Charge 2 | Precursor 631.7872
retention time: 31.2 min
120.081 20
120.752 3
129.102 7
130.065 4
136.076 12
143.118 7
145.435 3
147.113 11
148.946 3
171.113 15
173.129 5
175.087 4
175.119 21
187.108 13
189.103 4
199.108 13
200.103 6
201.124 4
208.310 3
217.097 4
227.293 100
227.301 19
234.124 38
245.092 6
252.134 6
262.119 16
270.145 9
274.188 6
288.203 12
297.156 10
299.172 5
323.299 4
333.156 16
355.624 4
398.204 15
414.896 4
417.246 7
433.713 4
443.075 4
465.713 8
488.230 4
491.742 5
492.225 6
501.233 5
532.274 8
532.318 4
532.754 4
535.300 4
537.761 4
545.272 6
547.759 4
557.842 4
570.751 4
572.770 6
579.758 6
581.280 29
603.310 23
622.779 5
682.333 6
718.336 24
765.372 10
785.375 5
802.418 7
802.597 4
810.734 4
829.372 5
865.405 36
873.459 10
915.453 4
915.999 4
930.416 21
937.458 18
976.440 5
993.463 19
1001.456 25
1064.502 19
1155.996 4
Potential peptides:
1. NFATM(ox)M(ox)NFVR: confident, 99%
Modifications: oxidation on M5 and oxidation on M6 | Chemical formula: C54H83N15O16S2 | Precursor mass error: +1.2 ppm | Backbone bonds with an ion: 7 of 9 | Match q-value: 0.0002 | Organism: Homo sapiens | Observed mass: 1261.560 Da | Order not shown by the fragments: N1-F2, N7-F8
Peaks accounted for: {"immonium F": 120.081, "y1": 175.119, "a2": 234.124, "b2-NH3": 245.092, "b2": 262.119, "y2": 274.188, "b3": 333.156, "y7-CH4SO++": 433.713, "y7++": 465.713, "y8-H2O++": 492.225, "y8++": 501.233, "y4": 535.300, "prec-H2O++": 622.779, "y5": 682.333, "y6-CH4SO": 765.372, "y6": 829.372, "y7": 930.416, "y8-CH4SO": 937.458, "y8": 1001.456}

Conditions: Source species: Homo sapiens. The digesting enzyme was trypsin. The measurements used Orbitrap Exploris 480 as the mass spectrometer and HCD for fragmentation.